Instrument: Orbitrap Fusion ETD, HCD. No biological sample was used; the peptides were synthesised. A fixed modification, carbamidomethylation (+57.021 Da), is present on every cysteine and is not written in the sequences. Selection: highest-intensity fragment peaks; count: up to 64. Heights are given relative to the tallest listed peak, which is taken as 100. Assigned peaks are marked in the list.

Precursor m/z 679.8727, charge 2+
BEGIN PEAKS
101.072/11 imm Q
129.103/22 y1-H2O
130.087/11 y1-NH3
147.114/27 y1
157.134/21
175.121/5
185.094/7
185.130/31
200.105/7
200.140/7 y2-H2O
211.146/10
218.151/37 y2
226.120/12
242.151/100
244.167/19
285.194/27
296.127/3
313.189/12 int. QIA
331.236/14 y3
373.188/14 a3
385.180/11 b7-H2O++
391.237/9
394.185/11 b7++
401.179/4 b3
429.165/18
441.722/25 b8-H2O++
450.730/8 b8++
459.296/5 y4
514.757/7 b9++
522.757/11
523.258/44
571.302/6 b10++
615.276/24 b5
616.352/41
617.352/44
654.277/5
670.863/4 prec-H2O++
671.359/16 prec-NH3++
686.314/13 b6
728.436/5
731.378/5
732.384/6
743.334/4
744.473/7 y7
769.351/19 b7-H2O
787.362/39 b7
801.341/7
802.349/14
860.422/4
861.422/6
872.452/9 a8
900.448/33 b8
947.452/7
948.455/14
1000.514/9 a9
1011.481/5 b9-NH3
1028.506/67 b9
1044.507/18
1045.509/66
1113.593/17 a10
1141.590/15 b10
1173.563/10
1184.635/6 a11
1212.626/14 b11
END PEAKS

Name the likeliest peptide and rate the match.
{"RDEVDATLQIAK": "very strong"}

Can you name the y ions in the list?
y1, y2, y3, y4 and y7.